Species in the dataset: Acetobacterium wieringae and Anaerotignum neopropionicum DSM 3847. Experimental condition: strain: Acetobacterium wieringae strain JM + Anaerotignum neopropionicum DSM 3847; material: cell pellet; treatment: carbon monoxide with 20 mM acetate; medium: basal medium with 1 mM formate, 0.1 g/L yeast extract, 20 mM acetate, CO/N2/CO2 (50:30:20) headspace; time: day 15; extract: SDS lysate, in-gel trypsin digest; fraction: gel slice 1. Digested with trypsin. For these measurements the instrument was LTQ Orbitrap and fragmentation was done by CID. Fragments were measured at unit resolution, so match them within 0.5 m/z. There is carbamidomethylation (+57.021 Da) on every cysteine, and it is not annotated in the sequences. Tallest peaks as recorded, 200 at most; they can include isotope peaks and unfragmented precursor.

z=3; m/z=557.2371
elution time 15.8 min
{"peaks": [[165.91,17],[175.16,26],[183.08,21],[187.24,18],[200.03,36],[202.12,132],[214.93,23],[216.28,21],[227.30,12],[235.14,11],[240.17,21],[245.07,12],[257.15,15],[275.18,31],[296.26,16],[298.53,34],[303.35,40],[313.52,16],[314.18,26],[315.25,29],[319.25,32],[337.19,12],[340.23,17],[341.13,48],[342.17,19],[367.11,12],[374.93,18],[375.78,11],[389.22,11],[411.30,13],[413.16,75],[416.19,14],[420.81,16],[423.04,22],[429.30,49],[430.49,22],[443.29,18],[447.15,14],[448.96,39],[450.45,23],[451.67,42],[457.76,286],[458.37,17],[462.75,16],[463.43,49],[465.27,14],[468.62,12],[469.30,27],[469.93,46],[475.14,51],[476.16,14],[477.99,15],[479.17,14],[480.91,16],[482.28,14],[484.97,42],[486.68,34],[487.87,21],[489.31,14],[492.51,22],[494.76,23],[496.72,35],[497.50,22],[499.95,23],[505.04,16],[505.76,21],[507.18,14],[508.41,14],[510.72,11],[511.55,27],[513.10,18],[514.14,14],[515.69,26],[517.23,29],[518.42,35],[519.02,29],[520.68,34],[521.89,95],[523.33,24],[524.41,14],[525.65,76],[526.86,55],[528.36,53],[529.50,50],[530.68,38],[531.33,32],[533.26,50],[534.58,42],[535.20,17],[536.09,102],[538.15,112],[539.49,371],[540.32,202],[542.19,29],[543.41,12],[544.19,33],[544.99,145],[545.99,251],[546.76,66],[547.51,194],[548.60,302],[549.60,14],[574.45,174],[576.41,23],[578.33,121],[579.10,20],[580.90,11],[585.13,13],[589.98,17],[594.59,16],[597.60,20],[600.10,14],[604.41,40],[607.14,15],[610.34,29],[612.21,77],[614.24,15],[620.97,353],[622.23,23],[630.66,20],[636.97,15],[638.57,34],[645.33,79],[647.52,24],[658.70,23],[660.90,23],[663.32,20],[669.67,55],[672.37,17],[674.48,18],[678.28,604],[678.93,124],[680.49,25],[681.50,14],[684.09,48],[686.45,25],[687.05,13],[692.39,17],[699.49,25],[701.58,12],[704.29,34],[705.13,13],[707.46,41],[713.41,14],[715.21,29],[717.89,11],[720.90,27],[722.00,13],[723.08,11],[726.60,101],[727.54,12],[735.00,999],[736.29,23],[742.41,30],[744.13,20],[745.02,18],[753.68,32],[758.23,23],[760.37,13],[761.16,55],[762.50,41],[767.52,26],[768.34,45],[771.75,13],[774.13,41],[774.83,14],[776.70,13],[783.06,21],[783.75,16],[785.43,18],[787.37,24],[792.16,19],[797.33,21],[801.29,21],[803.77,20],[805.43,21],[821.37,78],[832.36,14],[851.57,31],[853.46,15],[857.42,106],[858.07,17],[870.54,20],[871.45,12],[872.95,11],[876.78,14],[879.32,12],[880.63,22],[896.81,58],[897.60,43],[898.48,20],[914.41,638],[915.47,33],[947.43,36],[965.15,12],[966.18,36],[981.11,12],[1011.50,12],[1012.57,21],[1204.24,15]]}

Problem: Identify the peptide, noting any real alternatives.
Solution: SNLDMCKNEDCGVK
Confidence: 99%

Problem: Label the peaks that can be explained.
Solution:
- b2, 202.12
- y3, 303.35
- b3, 315.25
- b9-H2O^2+ or b9-NH3^2+, 538.15
- y5, 578.33
- y10^2+, 620.97
- y11^2+, 678.28
- y6, 707.46
- y12^2+, 735.00
- y7, 821.37

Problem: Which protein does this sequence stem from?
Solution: HAMP domain-containing protein (FXB42_02110, A0A5D0WW75, Acetobacterium wieringae), residues 259 to 272 (not unique: other genes encoding it, 2).